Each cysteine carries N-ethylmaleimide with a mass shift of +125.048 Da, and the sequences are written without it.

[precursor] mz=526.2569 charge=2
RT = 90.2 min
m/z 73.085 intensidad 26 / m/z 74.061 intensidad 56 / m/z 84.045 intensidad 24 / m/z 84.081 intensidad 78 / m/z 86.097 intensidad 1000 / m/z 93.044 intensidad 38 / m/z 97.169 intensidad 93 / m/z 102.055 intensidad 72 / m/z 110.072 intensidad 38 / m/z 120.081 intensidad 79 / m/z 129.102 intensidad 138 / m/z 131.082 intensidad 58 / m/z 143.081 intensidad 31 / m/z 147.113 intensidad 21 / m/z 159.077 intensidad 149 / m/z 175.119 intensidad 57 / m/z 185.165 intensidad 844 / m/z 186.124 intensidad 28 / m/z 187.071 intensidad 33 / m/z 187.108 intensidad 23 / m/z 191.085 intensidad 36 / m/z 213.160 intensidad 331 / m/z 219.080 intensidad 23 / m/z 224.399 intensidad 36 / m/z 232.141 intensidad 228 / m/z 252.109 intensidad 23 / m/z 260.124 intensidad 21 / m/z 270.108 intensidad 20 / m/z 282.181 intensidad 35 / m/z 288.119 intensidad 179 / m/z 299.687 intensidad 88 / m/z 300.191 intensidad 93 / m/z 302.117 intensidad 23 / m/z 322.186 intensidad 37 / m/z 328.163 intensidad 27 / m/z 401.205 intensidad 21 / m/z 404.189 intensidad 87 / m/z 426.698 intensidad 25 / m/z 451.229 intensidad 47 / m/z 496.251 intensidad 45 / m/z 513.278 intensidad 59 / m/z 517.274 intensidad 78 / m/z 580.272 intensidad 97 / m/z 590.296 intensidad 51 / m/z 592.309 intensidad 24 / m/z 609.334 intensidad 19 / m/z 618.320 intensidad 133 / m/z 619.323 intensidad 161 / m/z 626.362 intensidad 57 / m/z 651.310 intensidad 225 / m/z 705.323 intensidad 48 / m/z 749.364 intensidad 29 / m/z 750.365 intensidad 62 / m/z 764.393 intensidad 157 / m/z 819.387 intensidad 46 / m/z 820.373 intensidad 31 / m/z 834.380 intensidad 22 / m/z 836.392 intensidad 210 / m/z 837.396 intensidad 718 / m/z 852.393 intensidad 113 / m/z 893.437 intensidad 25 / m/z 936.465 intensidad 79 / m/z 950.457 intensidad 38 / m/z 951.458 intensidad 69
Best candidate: TGELAEEFR
Posterior probability: 99%
Other contenders: -
Modified residues: none
Formula: C45H70N12O17
Precursor mass error: +1.0 ppm
Intensity explained: 34%
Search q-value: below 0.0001
Protein: E3 SUMO-protein ligase RanBP2 (Nup358, A0A0B4K7J2)
Position in protein: 1425-1433
Peaks accounted for:
m/z 73.085 intensidad 26 = ? / m/z 74.061 intensidad 56 = a1 / m/z 84.045 intensidad 24 = Imm-E-H2O / m/z 84.081 intensidad 78 = ? / m/z 86.097 intensidad 1000 = Imm-L/I / m/z 93.044 intensidad 38 = ? / m/z 97.169 intensidad 93 = ? / m/z 102.055 intensidad 72 = Imm-E / m/z 110.072 intensidad 38 = ? / m/z 120.081 intensidad 79 = Imm-F / m/z 129.102 intensidad 138 = ? / m/z 131.082 intensidad 58 = a2 / m/z 143.081 intensidad 31 = ? / m/z 147.113 intensidad 21 = ? / m/z 159.077 intensidad 149 = b2 / m/z 175.119 intensidad 57 = y1 / m/z 185.165 intensidad 844 = ? / m/z 186.124 intensidad 28 = ? / m/z 187.071 intensidad 33 = ? / m/z 187.108 intensidad 23 = ? / m/z 191.085 intensidad 36 = ? / m/z 213.160 intensidad 331 = ? / m/z 219.080 intensidad 23 = ? / m/z 224.399 intensidad 36 = ? / m/z 232.141 intensidad 228 = ? / m/z 252.109 intensidad 23 = ? / m/z 260.124 intensidad 21 = a3 / m/z 270.108 intensidad 20 = b3-H2O / m/z 282.181 intensidad 35 = ? / m/z 288.119 intensidad 179 = b3 / m/z 299.687 intensidad 88 = ? / m/z 300.191 intensidad 93 = ? / m/z 302.117 intensidad 23 = ? / m/z 322.186 intensidad 37 = y2 / m/z 328.163 intensidad 27 = ? / m/z 401.205 intensidad 21 = b4 / m/z 404.189 intensidad 87 = ? / m/z 426.698 intensidad 25 = ? / m/z 451.229 intensidad 47 = y3 / m/z 496.251 intensidad 45 = ? / m/z 513.278 intensidad 59 = ? / m/z 517.274 intensidad 78 = ? / m/z 580.272 intensidad 97 = y4 / m/z 590.296 intensidad 51 = ? / m/z 592.309 intensidad 24 = ? / m/z 609.334 intensidad 19 = ? / m/z 618.320 intensidad 133 = ? / m/z 619.323 intensidad 161 = ? / m/z 626.362 intensidad 57 = ? / m/z 651.310 intensidad 225 = y5 / m/z 705.323 intensidad 48 = ? / m/z 749.364 intensidad 29 = ? / m/z 750.365 intensidad 62 = ? / m/z 764.393 intensidad 157 = y6 / m/z 819.387 intensidad 46 = ? / m/z 820.373 intensidad 31 = ? / m/z 834.380 intensidad 22 = ? / m/z 836.392 intensidad 210 = ? / m/z 837.396 intensidad 718 = ? / m/z 852.393 intensidad 113 = ? / m/z 893.437 intensidad 25 = y7 / m/z 936.465 intensidad 79 = ? / m/z 950.457 intensidad 38 = y8 / m/z 951.458 intensidad 69 = ?
Another precursor seems to contribute: IVSMTIGDGR/2 at m/z 524.78, with b2 213.160, y2 232.141, b3 300.191, y4 404.189, y5 517.274, y6 618.320, y7 749.364, y8 836.392

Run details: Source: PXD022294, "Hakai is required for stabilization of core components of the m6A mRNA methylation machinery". The sample is from Drosophila melanogaster. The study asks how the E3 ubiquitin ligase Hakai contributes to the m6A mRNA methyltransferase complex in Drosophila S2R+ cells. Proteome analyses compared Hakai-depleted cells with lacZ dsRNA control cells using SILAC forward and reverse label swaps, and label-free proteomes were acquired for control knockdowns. Recorded for this sample: strain: S2R+; material: cells; genotype: control knockdown (lacZ dsRNA). Digestion enzyme: trypsin. Spectra were recorded on Q Exactive Plus using HCD fragmentation.